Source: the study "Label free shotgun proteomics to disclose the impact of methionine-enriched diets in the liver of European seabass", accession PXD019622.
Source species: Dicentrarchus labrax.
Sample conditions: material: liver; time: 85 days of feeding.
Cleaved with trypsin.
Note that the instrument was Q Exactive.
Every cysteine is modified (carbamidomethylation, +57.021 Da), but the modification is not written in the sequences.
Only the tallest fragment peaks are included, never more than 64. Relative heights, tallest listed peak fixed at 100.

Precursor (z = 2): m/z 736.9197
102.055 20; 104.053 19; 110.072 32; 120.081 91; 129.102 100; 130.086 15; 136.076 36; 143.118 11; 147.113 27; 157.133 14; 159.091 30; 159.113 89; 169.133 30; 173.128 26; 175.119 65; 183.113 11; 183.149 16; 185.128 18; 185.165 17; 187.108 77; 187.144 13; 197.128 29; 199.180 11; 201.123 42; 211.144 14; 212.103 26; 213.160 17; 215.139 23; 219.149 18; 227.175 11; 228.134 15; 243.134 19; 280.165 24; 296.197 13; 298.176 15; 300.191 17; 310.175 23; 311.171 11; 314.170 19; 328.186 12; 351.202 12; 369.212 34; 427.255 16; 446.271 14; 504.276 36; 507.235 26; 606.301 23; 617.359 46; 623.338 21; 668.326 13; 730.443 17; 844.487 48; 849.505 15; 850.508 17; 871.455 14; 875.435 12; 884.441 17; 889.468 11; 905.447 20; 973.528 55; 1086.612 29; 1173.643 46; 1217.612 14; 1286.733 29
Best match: SVLSLENILTLDR, 99%
Modifications: none
Backbone bonds with an ion: 9 of 12
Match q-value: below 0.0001
Protein match: Kinesin family member 13Ba (kif13ba, A0A8C4HNN5)
Organism: Dicentrarchus labrax
Measured neutral mass: 1471.825 Da
Residues whose order the peaks leave open: S1-V2, T10-D12
Fragment matches: y(1) (175.119), y(4) (504.276), y(5) (617.359), y(6) (730.443), y(7) (844.487), y(8) (973.528), y(9) (1086.612), y(10) (1173.643), y(11) (1286.733), b(2) (187.108), b(3) (300.191), b(4)-H2O (369.212), a(2) (159.113), Imm-E (102.055)